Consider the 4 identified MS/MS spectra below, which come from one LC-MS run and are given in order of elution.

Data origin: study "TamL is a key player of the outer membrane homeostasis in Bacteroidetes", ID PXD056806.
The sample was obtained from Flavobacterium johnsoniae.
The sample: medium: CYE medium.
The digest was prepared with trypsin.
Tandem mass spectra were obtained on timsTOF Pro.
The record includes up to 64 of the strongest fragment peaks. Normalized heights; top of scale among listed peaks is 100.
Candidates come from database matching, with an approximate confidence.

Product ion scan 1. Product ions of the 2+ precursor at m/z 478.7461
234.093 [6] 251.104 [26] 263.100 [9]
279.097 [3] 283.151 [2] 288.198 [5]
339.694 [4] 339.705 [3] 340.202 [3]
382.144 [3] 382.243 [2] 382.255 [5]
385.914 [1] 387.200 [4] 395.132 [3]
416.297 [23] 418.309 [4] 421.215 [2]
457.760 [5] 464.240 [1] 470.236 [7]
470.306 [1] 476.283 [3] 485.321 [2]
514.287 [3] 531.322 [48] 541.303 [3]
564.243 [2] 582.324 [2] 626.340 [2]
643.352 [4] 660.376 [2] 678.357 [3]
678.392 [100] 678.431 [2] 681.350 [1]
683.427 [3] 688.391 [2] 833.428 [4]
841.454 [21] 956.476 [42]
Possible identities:
  DYFDKLR (confidence 99%)
Error: +1.4 ppm | Backbone bonds with an ion: 5 of 6 | Order taken from the database: L6-R7
What each peak is: y5 (678.392) | y4 (531.322) | precursor (956.476) | a2 (251.104) | y3 (416.297) | y6 (841.454) | int FD (263.100) | precursor-NH3(2+) (470.236) | y2 (288.198) | b2 (279.097) | y5-H2O (660.376)

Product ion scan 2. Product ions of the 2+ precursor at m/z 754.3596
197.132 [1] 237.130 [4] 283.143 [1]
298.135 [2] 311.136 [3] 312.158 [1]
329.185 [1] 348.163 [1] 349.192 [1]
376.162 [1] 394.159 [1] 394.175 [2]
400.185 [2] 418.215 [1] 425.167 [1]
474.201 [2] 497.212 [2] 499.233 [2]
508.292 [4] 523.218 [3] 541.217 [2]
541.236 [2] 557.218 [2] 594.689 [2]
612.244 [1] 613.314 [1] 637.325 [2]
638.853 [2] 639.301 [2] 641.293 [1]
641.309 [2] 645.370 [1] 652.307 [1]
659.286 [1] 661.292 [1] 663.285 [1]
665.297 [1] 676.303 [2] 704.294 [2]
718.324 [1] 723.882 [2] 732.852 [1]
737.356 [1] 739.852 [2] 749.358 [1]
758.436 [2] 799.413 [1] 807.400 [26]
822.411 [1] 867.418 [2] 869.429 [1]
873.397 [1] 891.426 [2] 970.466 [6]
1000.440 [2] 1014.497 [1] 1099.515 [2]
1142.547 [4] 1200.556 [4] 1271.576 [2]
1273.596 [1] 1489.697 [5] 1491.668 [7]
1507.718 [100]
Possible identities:
  HVEQFTEEGYLR (confidence 90%)
Error: -3.8 ppm | Backbone bonds with an ion: 6 of 11 | Order taken from the database: H1-V2, T6-E7, G9-R12
What each peak is: precursor (1507.718) | b2 (237.130) | y4 (508.292) | y9 (1142.547) | y5 (637.325) | b8 (1000.440) | y8-NH3(2+) (499.233) | b5 (641.309) | y10 (1271.576) | y7 (867.418) | y6-NH3 (749.358) | y8 (1014.497) | b3-H2O (348.163)

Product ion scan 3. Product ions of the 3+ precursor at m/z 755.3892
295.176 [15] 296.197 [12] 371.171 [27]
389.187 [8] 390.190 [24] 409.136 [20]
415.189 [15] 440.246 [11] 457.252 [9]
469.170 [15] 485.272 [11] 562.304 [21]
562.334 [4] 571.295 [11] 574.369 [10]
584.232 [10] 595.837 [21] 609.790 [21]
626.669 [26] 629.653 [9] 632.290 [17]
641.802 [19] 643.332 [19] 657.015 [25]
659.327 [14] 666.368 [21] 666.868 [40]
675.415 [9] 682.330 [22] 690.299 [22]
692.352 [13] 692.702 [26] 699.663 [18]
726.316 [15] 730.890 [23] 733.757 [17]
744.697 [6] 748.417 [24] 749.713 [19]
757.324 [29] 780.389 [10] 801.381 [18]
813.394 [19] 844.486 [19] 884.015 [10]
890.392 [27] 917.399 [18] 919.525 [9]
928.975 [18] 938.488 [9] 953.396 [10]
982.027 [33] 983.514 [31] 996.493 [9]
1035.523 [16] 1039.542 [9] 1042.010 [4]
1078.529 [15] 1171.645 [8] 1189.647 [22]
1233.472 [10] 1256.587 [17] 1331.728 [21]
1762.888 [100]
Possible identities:
  GMISLSTNEAADNVSVTLKGTR (confidence 90%)
Error: -0.9 ppm | Backbone bonds with an ion: 8 of 21 | Order taken from the database: G1-M2, I3-S4, S6-N8, D12-V16, L18-R22
What each peak is: y17 (1762.888) | b4-H2O (371.171) | y20(3+) (692.702) | y14(2+) (730.890) | y11 (1189.647) | y13(2+) (666.368) | y13 (1331.728) | precursor-NH3(3+) (749.713) | y8-NH3 (844.486) | b6-H2O (571.295) | y5 (574.369) | y18(2+) (938.488) | y6 (675.415) | b4 (389.187) | y11-H2O (1171.645)

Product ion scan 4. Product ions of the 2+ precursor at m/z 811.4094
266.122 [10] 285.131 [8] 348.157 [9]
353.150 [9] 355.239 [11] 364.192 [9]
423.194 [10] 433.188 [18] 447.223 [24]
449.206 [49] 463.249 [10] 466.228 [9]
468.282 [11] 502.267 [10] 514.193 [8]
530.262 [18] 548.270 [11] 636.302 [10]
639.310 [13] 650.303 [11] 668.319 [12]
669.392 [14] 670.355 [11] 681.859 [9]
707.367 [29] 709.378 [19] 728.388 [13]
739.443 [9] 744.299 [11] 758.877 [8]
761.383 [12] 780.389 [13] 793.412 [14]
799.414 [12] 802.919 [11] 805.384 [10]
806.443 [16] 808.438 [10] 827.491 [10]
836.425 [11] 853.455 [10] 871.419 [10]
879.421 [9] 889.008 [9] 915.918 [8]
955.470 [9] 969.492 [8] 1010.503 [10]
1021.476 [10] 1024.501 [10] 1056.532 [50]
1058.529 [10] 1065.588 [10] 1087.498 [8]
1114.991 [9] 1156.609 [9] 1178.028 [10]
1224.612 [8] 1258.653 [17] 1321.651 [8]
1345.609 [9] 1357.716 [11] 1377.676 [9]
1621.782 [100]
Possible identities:
  TYTTVSYVIFEGNK (confidence 90%)
Error: +0.4 ppm | Backbone bonds with an ion: 6 of 13 | Order taken from the database: T1-Y2, T3-V5, I9-F10, E11-K14
What each peak is: y9 (1056.532) | b4-H2O (449.206) | y6 (707.367) | y4 (447.223) | y7 (806.443) | y12-H2O(2+) (670.355) | y12 (1357.716) | b5-H2O (548.270) | b9-H2O (1010.503) | b3-H2O (348.157) | y8 (969.492)